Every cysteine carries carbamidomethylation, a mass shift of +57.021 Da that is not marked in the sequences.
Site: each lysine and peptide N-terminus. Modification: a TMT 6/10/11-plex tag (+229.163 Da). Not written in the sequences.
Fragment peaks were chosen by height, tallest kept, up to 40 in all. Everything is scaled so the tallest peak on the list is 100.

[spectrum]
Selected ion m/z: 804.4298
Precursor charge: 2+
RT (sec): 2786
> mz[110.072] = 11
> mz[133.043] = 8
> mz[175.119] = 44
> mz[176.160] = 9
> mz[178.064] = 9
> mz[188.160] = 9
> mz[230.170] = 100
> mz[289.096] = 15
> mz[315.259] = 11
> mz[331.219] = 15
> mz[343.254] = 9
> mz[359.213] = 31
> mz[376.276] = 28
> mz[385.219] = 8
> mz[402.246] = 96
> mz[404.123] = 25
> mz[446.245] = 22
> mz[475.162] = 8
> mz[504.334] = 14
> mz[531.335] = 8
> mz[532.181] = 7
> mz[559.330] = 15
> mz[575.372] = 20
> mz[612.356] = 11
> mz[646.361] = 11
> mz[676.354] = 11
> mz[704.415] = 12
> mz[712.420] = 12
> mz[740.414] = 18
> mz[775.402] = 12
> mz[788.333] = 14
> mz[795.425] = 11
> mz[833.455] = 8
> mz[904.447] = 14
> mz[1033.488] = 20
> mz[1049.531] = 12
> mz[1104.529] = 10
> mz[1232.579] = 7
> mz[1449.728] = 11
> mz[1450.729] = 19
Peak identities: 376.276 [y1 +K] | 504.334 [y2 +Q] | 575.372 [y3 +A] | 704.415 [y4 +E] | 833.455 [y5 +E] | 1049.531 [y7 +SE] | 359.213 [b1 +E] | 446.245 [b2 +S] | 559.330 [b3 +L] | 646.361 [b4 +S] | 775.402 [b5 +E] | 904.447 [b6 +E] | 1033.488 [b7 +E] | 1104.529 [b8 +A] | 1232.579 [b9 +Q] | 331.219 [a1] | 531.335 [a3] | 795.425 [prec-18^2+] | 230.170 [cleaved tag]
Plausible peptides:
#1 ESLSEEEAQK (prob. 99%)
Mods: only the fixed ones
Molecular formula: C62[13C]8H116N14[15N]2O26
Error: -0.3 ppm
Matched intensity: 50%
Bonds covered: 9 of 9
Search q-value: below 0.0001
Taxon: Mus musculus
Neutral mass: 1606.845 Da
Order not shown by the fragments: none

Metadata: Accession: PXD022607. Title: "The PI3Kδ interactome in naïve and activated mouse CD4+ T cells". In terms of species, the sample is from Mus musculus. Sample conditions: material: CD4+ T cell blasts; extract: streptavidin affinity purification; mixed: p110δ-AviTag vs control pull-down, unstimulated vs TCR-stimulated. Digestion of the proteins employed trypsin. Which instrument and fragmentation? Q Exactive Plus and HCD.